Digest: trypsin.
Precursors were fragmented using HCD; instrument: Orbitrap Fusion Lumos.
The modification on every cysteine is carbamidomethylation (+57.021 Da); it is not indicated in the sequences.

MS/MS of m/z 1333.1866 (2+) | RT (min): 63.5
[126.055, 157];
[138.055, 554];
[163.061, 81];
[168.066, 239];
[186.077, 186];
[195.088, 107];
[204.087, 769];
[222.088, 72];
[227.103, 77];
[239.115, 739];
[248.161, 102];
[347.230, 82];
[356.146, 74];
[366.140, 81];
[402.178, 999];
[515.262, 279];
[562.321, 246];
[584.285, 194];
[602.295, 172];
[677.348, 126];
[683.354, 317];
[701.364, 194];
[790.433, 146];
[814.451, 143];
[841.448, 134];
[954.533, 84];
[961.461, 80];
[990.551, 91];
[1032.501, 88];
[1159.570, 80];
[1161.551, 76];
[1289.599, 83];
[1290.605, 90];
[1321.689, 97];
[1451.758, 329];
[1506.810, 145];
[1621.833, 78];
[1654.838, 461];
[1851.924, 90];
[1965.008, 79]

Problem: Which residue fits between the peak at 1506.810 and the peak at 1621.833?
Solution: The spacing comes out at 115.023. That corresponds to asparagine (N) with deamidation, residue mass 115.027.

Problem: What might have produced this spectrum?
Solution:
#1 THYISVLTEN(deam)GKTTETVLDSQVTK [99%]

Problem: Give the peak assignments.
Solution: 248.161 y2; 347.230 y3; 562.321 y5; 677.348 y6; 790.433 y7; 990.551 y9; 1321.689 y12; 1506.810 y14; 1621.833 y15; 1851.924 y17; 1965.008 y18; 239.115 b2; 402.178 b3; 515.262 b4; 602.295 b5; 701.364 b6; 814.451 b7; 1159.570 b10; 584.285 b5-H2O; 683.354 b6-H2O

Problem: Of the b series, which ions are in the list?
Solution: b2, b3, b4, b5, b6, b7 and b10.